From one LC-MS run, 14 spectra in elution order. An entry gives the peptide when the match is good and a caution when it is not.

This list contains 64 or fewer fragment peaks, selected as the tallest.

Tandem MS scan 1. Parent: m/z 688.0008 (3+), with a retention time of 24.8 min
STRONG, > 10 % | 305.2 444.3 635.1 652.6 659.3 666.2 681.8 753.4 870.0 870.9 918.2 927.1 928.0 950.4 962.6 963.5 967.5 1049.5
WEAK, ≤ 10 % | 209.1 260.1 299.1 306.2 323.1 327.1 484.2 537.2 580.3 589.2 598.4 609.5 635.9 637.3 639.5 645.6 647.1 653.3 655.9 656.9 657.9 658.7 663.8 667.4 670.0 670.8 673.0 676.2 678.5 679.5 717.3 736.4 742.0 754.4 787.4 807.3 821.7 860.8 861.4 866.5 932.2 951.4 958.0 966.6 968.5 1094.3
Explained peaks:
| m/z | ion |
|---|---|
| 537.2 | y4 |
| 666.2 | y5 |
| 753.4 | y6 |
| 866.5 | y7 |
| 967.5 | y8 |
| 484.2 | y8^2 |
| 870.0 | y16^2 |
| 927.1 | y17^2 |
| 962.6 | y18^2 |
| 209.1 | b2 |
| 323.1 | b3 |
| 637.3 | b6 |
| 807.3 | b8 |
| 598.4 | b12^2 |
| 958.0 | b18^2 |
| 950.4 | y8-NH3 |
| 305.2 | b3-H2O |
| 736.4 | b7 or y6-NH3 |
| 681.8 | precursor-H2O^3 |
| 754.4 | y6 iso1 |
| 951.4 | y8-NH3 iso1 |
| 968.5 | y8 iso1 |
Match: HANPC[+57.0215]GVASAETISEAYRK isolated at M+1
Posterior probability: 0.99
Lower-ranked matches: none
Calculated mass: 2059.9745 Da

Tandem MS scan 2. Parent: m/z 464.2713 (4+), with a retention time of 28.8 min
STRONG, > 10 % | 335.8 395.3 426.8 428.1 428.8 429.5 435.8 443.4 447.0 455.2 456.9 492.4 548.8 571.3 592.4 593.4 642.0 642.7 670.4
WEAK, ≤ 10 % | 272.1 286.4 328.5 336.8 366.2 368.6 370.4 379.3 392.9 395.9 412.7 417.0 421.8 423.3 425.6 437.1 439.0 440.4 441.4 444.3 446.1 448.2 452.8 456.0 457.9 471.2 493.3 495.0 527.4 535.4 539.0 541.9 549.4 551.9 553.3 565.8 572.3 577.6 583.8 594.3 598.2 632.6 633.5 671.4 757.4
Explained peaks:
| m/z | ion |
|---|---|
| 456.9 | y7^2 |
| 492.4 | y8^2 |
| 548.8 | y9^2 |
| 592.4 | y10^2 |
| 395.3 | y10^3 |
| 642.0 | y11^2 |
| 571.3 | b5 |
| 670.4 | b6 |
| 335.8 | b6^2 |
| 757.4 | b7 |
| 379.3 | b7^2 |
| 435.8 | b8^2 |
| 426.8 | b8-H2O^2 |
| 572.3 | b5 iso1 |
Match: KIDTIVSLAQLPENRR isolated at M+1
Posterior probability: 0.99
Lower-ranked matches: none
Calculated mass: 1852.0530 Da
Taxon: Eubacterium limosum

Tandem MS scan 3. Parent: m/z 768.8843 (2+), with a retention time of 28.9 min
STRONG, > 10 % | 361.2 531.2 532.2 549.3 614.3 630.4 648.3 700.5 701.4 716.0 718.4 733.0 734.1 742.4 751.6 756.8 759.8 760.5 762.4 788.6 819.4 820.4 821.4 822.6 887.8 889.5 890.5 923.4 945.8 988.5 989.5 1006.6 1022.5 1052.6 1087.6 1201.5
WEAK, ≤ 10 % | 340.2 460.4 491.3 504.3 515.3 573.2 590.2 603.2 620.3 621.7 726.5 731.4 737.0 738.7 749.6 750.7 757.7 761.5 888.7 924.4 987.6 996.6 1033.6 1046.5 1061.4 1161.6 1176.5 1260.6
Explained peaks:
| m/z | ion |
|---|---|
| 361.2 | y3 |
| 460.4 | y4 |
| 630.4 | y6 |
| 701.4 | y7 |
| 788.6 | y8 |
| 889.5 | y9 |
| 988.5 | y10 |
| 1087.6 | y11 |
| 549.3 | b6 |
| 648.3 | b7 |
| 1006.6 | b11 |
| 1176.5 | b13 |
| 731.4 | b8-H2O |
| 819.4 | b9-NH3 |
| 620.3 | a7 |
| 531.2 | y5 or b6-H2O |
| 759.8 | precursor-H2O^2 |
| 820.4 | b9-NH3 iso1 |
| 890.5 | y9 iso1 |
| 989.5 | y10 iso1 |
Match: YN[+0.9840]GGGVVTSAVAVADR
Posterior probability: 0.95
Lower-ranked matches: none
Calculated mass: 1535.7580 Da

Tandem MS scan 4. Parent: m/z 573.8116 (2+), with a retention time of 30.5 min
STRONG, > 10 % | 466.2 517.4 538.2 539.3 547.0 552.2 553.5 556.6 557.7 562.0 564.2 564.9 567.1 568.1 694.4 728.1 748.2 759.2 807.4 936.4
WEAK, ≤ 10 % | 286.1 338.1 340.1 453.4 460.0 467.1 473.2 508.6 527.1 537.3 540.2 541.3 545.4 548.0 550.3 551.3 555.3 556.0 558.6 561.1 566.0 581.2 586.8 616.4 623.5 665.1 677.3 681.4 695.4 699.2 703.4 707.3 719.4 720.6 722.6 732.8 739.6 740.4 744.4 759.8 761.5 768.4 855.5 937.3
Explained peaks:
| m/z | ion |
|---|---|
| 338.1 | y2 |
| 466.2 | y3 |
| 581.2 | y4 |
| 694.4 | y5 |
| 807.4 | y6 |
| 936.4 | y7 |
| 517.4 | y8^2 |
| 340.1 | b3 |
| 453.4 | b4 |
| 681.4 | b6 |
| 564.2 | y4-NH3 |
| 677.3 | y5-NH3 |
| 564.9 | precursor-H2O^2 |
| 695.4 | y5 iso1 |
| 937.3 | y7 iso1 |
Match: LPEILN[+0.9840]QYR
Posterior probability: 0.90
Lower-ranked matches: LPEILNQ[+0.9840]YR (prob. 0.10)
The doubt is over which residue is modified.
Calculated mass: 1145.6081 Da

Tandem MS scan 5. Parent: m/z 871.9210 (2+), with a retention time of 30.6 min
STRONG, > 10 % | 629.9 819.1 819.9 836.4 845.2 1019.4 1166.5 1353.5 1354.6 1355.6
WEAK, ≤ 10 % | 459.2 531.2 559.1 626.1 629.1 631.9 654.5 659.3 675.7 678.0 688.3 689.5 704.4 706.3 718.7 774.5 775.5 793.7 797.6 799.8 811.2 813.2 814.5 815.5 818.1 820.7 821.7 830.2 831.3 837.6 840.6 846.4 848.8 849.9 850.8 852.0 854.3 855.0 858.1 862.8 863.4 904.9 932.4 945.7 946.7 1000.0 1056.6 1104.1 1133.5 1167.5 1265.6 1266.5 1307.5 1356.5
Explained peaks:
| m/z | ion |
|---|---|
| 459.2 | y4 |
| 659.3 | y6 |
| 774.5 | y7 |
| 845.2 | y8 |
| 932.4 | y9 |
| 1019.4 | y10 |
| 1166.5 | y11 |
| 1265.6 | y12 |
| 811.2 | b7 |
| 559.1 | b5-H2O |
| 706.3 | b6-H2O |
| 1266.5 | b12-H2O |
| 862.8 | precursor-H2O^2 |
| 1167.5 | y11 iso1 |
Match: EQGYVFSSAN[+0.9840]SINIGR
Posterior probability: 0.98
Lower-ranked matches: none
Calculated mass: 1741.8271 Da

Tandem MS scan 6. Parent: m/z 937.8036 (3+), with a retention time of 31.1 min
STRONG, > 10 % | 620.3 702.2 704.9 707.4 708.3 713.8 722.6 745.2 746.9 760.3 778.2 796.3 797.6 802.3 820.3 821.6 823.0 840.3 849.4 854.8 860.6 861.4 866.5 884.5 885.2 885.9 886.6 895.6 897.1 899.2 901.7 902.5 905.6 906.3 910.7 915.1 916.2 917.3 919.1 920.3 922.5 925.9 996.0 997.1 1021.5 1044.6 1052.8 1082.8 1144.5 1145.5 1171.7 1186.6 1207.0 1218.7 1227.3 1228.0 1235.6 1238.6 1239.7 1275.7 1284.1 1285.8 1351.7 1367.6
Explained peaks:
| m/z | ion |
|---|---|
| 620.3 | y5 |
| 707.4 | y6 |
| 820.3 | y7 |
| 1238.6 | y11 |
| 1367.6 | y12 |
| 1044.6 | y18^2 |
| 722.6 | b12^2 |
| 996.0 | b17^2 |
| 1052.8 | b18^2 |
| 1145.5 | b20^2 |
| 1227.3 | b21^2 |
| 1284.1 | b22^2 |
| 802.3 | y7-H2O |
| 708.3 | y6 iso1 |
| 1239.7 | y11 iso1 |
Match: LTEYSEHKLDLNEGTM[+15.9949]ILSVYNPK isolated at M+1
Posterior probability: 0.90
Lower-ranked matches: none
Calculated mass: 2809.3844 Da
Taxon: Eubacterium limosum

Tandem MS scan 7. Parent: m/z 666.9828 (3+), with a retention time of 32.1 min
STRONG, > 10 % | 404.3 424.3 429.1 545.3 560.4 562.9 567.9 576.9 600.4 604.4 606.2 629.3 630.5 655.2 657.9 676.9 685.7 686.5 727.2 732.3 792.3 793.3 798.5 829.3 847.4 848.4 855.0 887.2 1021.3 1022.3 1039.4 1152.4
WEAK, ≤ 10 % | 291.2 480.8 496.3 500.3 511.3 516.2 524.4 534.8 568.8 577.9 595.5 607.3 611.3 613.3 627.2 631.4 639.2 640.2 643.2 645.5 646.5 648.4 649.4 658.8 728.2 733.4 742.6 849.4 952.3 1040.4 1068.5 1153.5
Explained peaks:
| m/z | ion |
|---|---|
| 291.2 | y3 |
| 404.3 | y4 |
| 560.4 | y6 |
| 732.3 | y8 |
| 847.4 | y9 |
| 424.3 | y9^2 |
| 480.8 | y10^2 |
| 524.4 | y11^2 |
| 604.4 | y12^2 |
| 685.7 | y13^2 |
| 742.6 | y14^2 |
| 516.2 | b5 |
| 629.3 | b6 |
| 792.3 | b7 |
| 952.3 | b8 |
| 1039.4 | b9 |
| 1152.4 | b10 |
| 576.9 | b10^2 |
| 798.5 | b15^2 |
| 855.0 | b16^2 |
| 829.3 | y9-H2O |
| 676.9 | y13-H2O^2 |
| 611.3 | b6-H2O |
| 511.3 | b9-H2O^2 |
| 567.9 | b10-H2O^2 |
| 630.5 | b6 iso1 |
| 793.3 | b7 iso1 |
| 848.4 | y9 iso1 |
| 1040.4 | b9 iso1 |
| 1153.5 | b10 iso1 |
Match: IDGTEIYC[+57.0215]SIDN[+0.9840]GGVLGSK
Posterior probability: 0.98
Lower-ranked matches: none
Calculated mass: 1997.9252 Da
Taxon: Eubacterium limosum

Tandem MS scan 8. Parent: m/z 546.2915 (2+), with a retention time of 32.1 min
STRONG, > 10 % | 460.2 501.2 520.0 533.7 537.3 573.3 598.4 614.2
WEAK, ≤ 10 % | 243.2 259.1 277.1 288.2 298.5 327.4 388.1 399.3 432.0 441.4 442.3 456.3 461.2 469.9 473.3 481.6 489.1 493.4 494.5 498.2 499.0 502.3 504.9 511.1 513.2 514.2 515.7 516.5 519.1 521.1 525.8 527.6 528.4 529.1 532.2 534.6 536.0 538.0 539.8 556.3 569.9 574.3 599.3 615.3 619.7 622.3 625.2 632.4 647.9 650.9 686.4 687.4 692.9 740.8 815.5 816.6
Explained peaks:
| m/z | ion |
|---|---|
| 460.2 | y4 |
| 573.3 | y5 |
| 686.4 | y6 |
| 815.5 | y7 |
| 519.1 | b4 |
| 388.1 | b3-H2O |
| 501.2 | b4-H2O |
| 614.2 | b5-H2O |
| 537.3 | precursor-H2O^2 |
| 461.2 | y4 iso1 |
| 502.3 | b4-H2O iso1 |
| 574.3 | y5 iso1 |
| 615.3 | b5-H2O iso1 |
| 687.4 | y6 iso1 |
| 816.6 | y7 iso1 |
Match: EFEILN[+0.9840]GLR
Posterior probability: 0.95
Lower-ranked matches: none
Calculated mass: 1090.5659 Da
Taxon: Eubacterium limosum

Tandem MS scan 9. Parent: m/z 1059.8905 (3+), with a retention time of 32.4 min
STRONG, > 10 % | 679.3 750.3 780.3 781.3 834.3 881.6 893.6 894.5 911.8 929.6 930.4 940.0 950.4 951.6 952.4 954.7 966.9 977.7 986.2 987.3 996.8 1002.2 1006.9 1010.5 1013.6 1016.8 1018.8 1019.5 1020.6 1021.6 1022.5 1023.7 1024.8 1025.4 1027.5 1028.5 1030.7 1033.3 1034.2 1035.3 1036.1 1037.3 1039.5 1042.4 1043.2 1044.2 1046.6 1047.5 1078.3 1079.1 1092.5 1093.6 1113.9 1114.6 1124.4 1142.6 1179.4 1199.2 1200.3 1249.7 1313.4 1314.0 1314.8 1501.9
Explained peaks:
| m/z | ion |
|---|---|
| 679.3 | y5 |
| 780.3 | y6 |
| 950.4 | y8 |
| 1092.5 | y10 |
| 881.6 | y17^2 |
| 1179.4 | y22^2 |
| 929.6 | b18^2 |
| 986.2 | b19^2 |
| 1042.4 | b20^2 |
| 1113.9 | b22^2 |
| 1142.6 | b23^2 |
| 1021.6 | y9 or b10 |
| 1078.3 | y20^2 or b21^2 |
| 1314.0 | b26^2 or y25^2 |
| 1093.6 | y10 iso1 |
Match: SLVIHPATTTHQQLSGDALLAAGITEDM[+15.9949]IR isolated at M+2
Posterior probability: 0.40
Lower-ranked matches: SLVIHPATTTHQQ[+0.9840]LSGDALLAAGITEDM[+15.9949]IR isolated at M+1 (prob. 0.25); SLVIHPATTTHQ[+0.9840]QLSGDALLAAGITEDM[+15.9949]IR isolated at M+1 (prob. 0.25)
A deamidated peptide is hard to tell from a heavier isotope of the unmodified one.

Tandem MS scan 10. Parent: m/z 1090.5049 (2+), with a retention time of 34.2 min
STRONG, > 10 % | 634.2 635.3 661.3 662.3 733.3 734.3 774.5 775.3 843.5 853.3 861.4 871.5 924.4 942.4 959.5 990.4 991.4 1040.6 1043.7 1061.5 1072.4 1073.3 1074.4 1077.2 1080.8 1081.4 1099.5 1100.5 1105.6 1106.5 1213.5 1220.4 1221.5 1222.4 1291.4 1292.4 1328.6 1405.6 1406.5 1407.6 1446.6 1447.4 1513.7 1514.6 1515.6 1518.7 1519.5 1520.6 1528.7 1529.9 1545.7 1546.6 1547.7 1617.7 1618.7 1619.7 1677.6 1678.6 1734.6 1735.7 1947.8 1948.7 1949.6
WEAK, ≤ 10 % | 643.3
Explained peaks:
| m/z | ion |
|---|---|
| 634.2 | y5 |
| 733.3 | y6 |
| 861.4 | y7 |
| 990.4 | y8 |
| 1220.4 | y10 |
| 1291.4 | y11 |
| 1405.6 | y12 |
| 1518.7 | y13 |
| 1617.7 | y14 |
| 1061.5 | y18^2 |
| 661.3 | b6 |
| 774.5 | b7 |
| 959.5 | b9 |
| 1446.6 | b13 |
| 1545.7 | b14 |
| 1947.8 | b17 |
| 643.3 | b6-H2O |
| 871.5 | b8-NH3 |
| 942.4 | b9-NH3 |
| 1528.7 | b14-NH3 |
| 1080.8 | precursor-H2O^2 |
| 635.3 | y5 iso1 |
| 662.3 | b6 iso1 |
| 734.3 | y6 iso1 |
| 1221.5 | y10 iso1 |
| 1292.4 | y11 iso1 |
| 1406.5 | y12 iso1 |
| 1447.4 | b13 iso1 |
| 1519.5 | y13 iso1 |
| 1529.9 | b14-NH3 iso1 |
| 1546.6 | b14 iso1 |
| 1618.7 | y14 iso1 |
| 1948.7 | b17 iso1 |
Match: GEDFLVLNADDEQVC[+57.0215]ELGR isolated at M+1
Posterior probability: 0.99
Lower-ranked matches: none
Calculated mass: 2177.9899 Da
Taxon: Eubacterium limosum

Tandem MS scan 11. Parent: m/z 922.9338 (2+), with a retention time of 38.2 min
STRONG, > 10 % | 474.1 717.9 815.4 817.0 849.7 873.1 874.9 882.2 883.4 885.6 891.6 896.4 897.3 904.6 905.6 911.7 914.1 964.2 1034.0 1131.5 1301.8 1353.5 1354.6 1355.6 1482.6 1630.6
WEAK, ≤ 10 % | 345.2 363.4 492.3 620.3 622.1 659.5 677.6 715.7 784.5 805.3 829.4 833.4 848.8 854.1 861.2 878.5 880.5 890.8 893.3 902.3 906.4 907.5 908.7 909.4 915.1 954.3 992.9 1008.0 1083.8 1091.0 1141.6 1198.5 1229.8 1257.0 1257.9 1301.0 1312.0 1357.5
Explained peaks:
| m/z | ion |
|---|---|
| 833.4 | y7 |
| 1353.5 | y11 |
| 677.6 | y11^2 |
| 1482.6 | y12 |
| 492.3 | b4 |
| 883.4 | b7 |
| 1141.6 | b9 |
| 345.2 | b3-H2O |
| 474.1 | b4-H2O |
| 815.4 | y13^2 or y7-H2O |
| 914.1 | precursor-H2O^2 |
| 1354.6 | y11 iso1 |
Match: NTFEPFFEEIESN[+0.9840]LK
Posterior probability: 0.90
Lower-ranked matches: none
Calculated mass: 1843.8516 Da
Taxon: Eubacterium limosum

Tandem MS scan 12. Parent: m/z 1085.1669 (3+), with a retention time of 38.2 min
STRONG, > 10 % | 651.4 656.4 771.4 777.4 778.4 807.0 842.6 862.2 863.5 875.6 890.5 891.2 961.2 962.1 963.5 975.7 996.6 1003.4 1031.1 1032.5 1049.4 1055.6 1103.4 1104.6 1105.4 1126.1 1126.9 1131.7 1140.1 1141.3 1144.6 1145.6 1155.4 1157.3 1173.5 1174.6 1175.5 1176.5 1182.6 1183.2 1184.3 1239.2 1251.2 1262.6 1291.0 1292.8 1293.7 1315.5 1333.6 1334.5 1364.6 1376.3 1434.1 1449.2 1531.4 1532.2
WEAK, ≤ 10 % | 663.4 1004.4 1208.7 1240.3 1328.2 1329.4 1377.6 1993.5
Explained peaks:
| m/z | ion |
|---|---|
| 663.4 | y6 |
| 777.4 | y7 |
| 890.5 | y8 |
| 1003.4 | y9 |
| 1262.6 | y11 |
| 1140.1 | y21^2 |
| 656.4 | b7 |
| 771.4 | b8 |
| 996.6 | b20^2 |
| 1126.1 | b22^2 |
| 1182.6 | b23^2 |
| 1239.2 | b24^2 |
| 1376.3 | b26^2 |
| 1173.5 | b23-H2O^2 |
| 1531.4 | b30-H2O^2 |
| 961.2 | y17^2 or b19^2 |
| 1315.5 | b14-H2O or y12-H2O |
| 1333.6 | y12 or b14 |
| 1004.4 | y9 iso1 |
Match: LTGAEAIDGFSN[+0.9840]GVPDDEMAC[+57.0215]VIINC[+57.0215]GGTLR
Posterior probability: 0.90
Lower-ranked matches: none
Calculated mass: 3252.4737 Da
Taxon: Eubacterium limosum

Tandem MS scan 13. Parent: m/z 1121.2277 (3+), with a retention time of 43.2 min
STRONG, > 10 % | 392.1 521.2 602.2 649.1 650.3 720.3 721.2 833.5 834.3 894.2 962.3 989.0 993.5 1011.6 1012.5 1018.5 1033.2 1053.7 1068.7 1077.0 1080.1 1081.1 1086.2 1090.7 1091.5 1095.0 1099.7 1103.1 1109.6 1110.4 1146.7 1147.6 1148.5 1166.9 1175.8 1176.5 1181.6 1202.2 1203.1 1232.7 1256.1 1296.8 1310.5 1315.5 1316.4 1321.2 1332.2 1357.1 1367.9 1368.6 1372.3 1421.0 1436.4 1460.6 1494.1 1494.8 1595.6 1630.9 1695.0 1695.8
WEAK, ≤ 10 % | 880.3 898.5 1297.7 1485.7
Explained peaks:
| m/z | ion |
|---|---|
| 392.1 | y3 |
| 521.2 | y4 |
| 649.1 | y5 |
| 720.3 | y6 |
| 833.5 | y7 |
| 962.3 | y8 |
| 1147.6 | y10 |
| 1310.5 | y11 |
| 1494.8 | y13 |
| 1033.2 | y19^2 |
| 1090.7 | y20^2 |
| 1175.8 | y22^2 |
| 1332.2 | y25^2 |
| 1367.9 | y26^2 |
| 898.5 | b9 |
| 1011.6 | b10 |
| 1068.7 | b11 |
| 1181.6 | b12 |
| 1695.0 | b17 |
| 1321.2 | b26^2 |
| 1357.1 | b27^2 |
| 1421.0 | b28^2 |
| 1485.7 | b29^2 |
| 993.5 | b10-H2O |
| 1296.8 | b13 or y24^2 |
| 650.3 | y5 iso1 |
| 721.2 | y6 iso1 |
| 1012.5 | b10 iso1 |
| 1148.5 | y10 iso1 |
| 1695.8 | b17 iso1 |
Match: IVVDTVAAELGLDEAVVGDLAYNAELAQEGC[+57.0215]R isolated at M+1
Posterior probability: 0.99
Lower-ranked matches: none
Calculated mass: 3359.6555 Da

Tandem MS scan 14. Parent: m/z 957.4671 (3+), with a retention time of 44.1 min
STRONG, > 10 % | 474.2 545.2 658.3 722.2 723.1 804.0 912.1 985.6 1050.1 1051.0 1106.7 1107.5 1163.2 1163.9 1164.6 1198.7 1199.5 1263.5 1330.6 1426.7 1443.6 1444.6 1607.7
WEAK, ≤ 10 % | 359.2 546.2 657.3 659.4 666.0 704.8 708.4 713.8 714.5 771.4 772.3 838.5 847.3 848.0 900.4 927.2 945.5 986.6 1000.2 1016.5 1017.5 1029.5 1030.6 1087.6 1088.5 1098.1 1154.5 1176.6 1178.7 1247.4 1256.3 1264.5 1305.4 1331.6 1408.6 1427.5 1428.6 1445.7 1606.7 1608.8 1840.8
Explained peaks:
| m/z | ion |
|---|---|
| 359.2 | y3 |
| 474.2 | y4 |
| 545.2 | y5 |
| 658.3 | y6 |
| 771.4 | y7 |
| 900.4 | y8 |
| 1029.5 | y9 |
| 1176.6 | y10 |
| 1263.5 | y11 |
| 1426.7 | y12 |
| 1178.7 | y20^2 |
| 1016.5 | b9 |
| 1087.6 | b10 |
| 1330.6 | b12 |
| 666.0 | b12^2 |
| 1443.6 | b13 |
| 722.2 | b13^2 |
| 1606.7 | b14 |
| 804.0 | b14^2 |
| 847.3 | b15^2 |
| 1840.8 | b16 |
| 985.6 | b17^2 |
| 1050.1 | b18^2 |
| 1106.7 | b19^2 |
| 1163.2 | b20^2 |
| 1198.7 | b21^2 |
| 1256.3 | b22^2 |
| 1408.6 | y12-H2O |
| 704.8 | y12-H2O^2 |
| 838.5 | b15-H2O^2 |
| 912.1 | b16-H2O^2 |
| 546.2 | y5 iso1 |
| 772.3 | y7 iso1 |
| 1017.5 | b9 iso1 |
| 1030.6 | y9 iso1 |
| 1088.5 | b10 iso1 |
| 1264.5 | y11 iso1 |
| 1331.6 | b12 iso1 |
| 1427.5 | y12 iso1 |
| 1444.6 | b13 iso1 |
Match: LPGVFPEEFADQIYSFEELIADDPK isolated at M+1
Posterior probability: 0.99
Lower-ranked matches: none
Calculated mass: 2868.3746 Da

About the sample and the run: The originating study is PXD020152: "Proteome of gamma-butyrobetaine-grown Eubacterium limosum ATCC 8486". The origin of the sample is Eubacterium limosum. The proteins had been digested by trypsin. Recorded on Orbitrap Fusion. Fragment m/z values are accurate only to about 0.5.